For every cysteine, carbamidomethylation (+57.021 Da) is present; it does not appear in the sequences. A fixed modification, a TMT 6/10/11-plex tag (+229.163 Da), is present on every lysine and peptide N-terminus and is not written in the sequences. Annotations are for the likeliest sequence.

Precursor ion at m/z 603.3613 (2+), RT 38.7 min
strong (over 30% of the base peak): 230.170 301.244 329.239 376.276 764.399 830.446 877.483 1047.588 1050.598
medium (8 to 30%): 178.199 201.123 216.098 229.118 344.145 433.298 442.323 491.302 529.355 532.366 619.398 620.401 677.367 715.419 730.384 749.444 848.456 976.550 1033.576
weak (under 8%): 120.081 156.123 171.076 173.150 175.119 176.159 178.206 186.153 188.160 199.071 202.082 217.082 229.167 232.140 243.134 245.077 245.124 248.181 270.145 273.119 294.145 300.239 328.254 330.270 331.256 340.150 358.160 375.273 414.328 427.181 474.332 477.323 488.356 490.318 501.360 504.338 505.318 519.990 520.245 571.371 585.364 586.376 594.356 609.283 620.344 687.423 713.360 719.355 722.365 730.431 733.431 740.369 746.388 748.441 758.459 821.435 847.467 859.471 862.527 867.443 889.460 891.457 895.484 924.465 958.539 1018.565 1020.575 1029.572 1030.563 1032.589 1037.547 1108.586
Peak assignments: [(230.170, "cleaved tag"), (301.244, "a1"), (329.239, "b1"), (376.276, "y1"), (414.328, "a2"), (442.323, "b2"), (491.302, "y2"), (501.360, "a3"), (529.355, "b3"), (586.376, "b4"), (594.356, "parent-H2O 2+"), (620.344, "y3"), (677.367, "y4"), (687.423, "a5"), (715.419, "b5"), (746.388, "y5-H2O"), (764.399, "y5"), (830.446, "b6"), (859.471, "y6-H2O"), (877.483, "y6")]
Plausible peptides: {"VLSGEDK": "near certain"}
Mods: only the fixed ones
Elemental formula: C47[13C]8H94N10[15N]2O17
Calculated mass: 1204.7069 Da
Precursor neutral mass: 1204.708 Da
Residues the ladder does not order: none

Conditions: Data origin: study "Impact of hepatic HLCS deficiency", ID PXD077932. The analysed material came from Mus musculus. Sample conditions: run type: fraction series; material: liver; genotype: Hlcs floxed; time: 24 h fasted; tmt mix: eGFP-injected control and iCre-injected Hlcs liver knockout; fraction: 7. Proteolysis: trypsin. The measurements used Orbitrap Fusion Lumos as the mass spectrometer and HCD for fragmentation.